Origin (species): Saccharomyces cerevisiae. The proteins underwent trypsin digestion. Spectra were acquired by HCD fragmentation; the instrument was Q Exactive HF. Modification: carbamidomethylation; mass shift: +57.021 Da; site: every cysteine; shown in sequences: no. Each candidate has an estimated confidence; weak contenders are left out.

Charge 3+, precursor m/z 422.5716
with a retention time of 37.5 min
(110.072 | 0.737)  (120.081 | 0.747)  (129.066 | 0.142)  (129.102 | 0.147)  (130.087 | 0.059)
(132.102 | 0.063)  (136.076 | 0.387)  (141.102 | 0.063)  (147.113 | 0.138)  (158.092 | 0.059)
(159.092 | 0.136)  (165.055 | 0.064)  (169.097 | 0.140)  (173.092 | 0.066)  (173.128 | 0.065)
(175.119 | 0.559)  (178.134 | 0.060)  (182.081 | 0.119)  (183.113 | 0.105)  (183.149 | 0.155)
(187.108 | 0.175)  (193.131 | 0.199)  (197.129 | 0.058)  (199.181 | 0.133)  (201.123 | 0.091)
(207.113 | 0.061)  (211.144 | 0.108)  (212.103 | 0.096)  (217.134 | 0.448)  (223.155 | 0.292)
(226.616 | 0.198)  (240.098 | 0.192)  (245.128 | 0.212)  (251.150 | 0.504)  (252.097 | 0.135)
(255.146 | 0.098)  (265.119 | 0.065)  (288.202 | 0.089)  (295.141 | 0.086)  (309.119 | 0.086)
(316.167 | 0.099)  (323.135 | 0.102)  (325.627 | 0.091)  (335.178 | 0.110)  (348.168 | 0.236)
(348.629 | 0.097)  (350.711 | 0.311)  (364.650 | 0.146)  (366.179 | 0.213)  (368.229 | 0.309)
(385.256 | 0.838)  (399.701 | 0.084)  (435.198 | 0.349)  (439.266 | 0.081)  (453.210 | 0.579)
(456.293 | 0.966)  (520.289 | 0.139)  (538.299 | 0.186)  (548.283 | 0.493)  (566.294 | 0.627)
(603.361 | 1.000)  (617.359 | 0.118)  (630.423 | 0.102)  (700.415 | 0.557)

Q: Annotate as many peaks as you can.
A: 110.07 H immonium, 120.08 F immonium, 141.10 int. AP-CO, 158.09 y1-NH3, 169.10 int. AP, 173.13 int. SL-CO, 175.12 y1, 183.11 int. SL-H2O, 183.15 int. LP-CO, 193.13 y3(2+), 201.12 int. SL, 211.14 int. LP, 217.13 int. PF-CO, 223.16 a2, 245.13 int. PF, 251.15 b2, 288.20 y2, 316.17 int. PFA, 348.17 b3-H2O, 350.71 y6(2+), 366.18 b3, 368.23 y3-NH3, 385.26 y3, 435.20 b4-H2O, 439.27 y4-NH3, 453.21 b4, 456.29 y4, 538.30 a5, 548.28 b5-H2O, 566.29 b5, 603.36 y5, 700.42 y6

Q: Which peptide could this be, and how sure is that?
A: HLDSLPFAPLR 99%

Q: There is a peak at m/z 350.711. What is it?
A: Peak m/z 350.711 -> y6(2+): the last 6 residues (PFAPLR), charge 2+.

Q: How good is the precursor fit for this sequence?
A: m/z calculated: 422.5715. Resulting error: +0.1 ppm.

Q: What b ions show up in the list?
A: b2, b3, b4 and b5.

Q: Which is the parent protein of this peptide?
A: Uncharacterized glycosyl hydrolase YBR056W (YBR056W, P38081), residues 137 to 147.